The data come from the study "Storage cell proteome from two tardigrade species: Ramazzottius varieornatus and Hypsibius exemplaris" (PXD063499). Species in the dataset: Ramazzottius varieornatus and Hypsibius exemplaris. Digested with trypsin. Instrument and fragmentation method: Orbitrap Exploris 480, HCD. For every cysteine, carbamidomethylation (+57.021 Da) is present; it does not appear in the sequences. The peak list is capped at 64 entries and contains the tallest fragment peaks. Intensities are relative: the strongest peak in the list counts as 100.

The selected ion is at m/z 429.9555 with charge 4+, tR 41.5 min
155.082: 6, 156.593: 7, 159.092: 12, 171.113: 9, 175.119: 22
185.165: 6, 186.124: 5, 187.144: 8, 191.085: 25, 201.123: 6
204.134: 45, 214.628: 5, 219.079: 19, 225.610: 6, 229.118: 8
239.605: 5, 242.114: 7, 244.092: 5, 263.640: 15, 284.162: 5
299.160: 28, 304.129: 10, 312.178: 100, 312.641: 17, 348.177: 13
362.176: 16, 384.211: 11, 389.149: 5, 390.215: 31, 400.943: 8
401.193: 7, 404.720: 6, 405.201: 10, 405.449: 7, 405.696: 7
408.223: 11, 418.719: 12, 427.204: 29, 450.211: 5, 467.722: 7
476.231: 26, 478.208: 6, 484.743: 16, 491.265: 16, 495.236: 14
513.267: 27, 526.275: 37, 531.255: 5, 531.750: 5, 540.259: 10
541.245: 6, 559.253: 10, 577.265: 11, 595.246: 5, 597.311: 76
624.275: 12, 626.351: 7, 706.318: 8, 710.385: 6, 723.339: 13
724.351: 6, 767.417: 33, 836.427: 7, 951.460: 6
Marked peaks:
immonium W 159.092
y2-H2O 186.124
y2 204.134
b4-NH3++ 239.605
b5-NH3++ 304.129
b5++ 312.641
b6++ 362.176
y3 390.215
b7++ 418.719
b8-NH3++ 467.722
b8++ 476.231
b4-NH3 478.208
y4 491.265
b4 495.236
b9-H2O++ 531.255
b9-NH3++ 531.750
b9++ 540.259
b5 624.275
b6-NH3 706.318
b6 723.339
b7 836.427
b8 951.460
Candidate: KNDHEVLDQM(+15.99)TWGK 99%
Elemental formula: C73H113N21O25S
Calculated monoisotopic mass: 1715.7937 Da
Precursor mass error: -0.5 ppm
Intensity explained: 31%
Backbone bonds with an ion: 9 of 13
Organism: Ramazzottius varieornatus
Another precursor seems to contribute: M(+15.99)ASTIGIAVDHR/3 at m/z 429.56, with y1 175.119, b2 219.079, y2 312.178, y3 427.204, y4 526.275, b6 577.265, y5 597.311, y7 767.417